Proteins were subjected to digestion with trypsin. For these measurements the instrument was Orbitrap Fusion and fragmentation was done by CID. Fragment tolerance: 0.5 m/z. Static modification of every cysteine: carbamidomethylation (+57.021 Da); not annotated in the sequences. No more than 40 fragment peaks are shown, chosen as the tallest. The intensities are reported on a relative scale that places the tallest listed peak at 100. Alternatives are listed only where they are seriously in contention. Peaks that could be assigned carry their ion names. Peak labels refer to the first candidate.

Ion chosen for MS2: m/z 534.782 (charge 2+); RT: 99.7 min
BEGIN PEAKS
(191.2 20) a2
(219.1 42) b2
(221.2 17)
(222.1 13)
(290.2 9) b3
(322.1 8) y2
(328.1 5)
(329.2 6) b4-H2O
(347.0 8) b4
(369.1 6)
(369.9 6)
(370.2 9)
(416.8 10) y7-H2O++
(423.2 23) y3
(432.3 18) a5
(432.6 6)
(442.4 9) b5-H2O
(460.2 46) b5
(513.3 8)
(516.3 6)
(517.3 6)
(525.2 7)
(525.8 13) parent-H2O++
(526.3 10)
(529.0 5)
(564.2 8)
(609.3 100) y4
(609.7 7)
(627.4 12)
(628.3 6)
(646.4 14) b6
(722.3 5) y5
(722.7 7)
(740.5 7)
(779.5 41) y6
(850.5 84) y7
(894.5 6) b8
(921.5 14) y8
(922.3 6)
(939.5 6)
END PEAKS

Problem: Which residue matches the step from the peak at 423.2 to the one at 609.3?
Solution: Difference 186.1, in line with tryptophan (W) (residue mass 186.1).

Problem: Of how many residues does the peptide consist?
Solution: It contains 9 residues.

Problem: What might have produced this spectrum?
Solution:
#1 FAAGLWTFR (prob. 0.99)

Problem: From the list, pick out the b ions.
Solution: b2, b3, b4, b5, b6 and b8.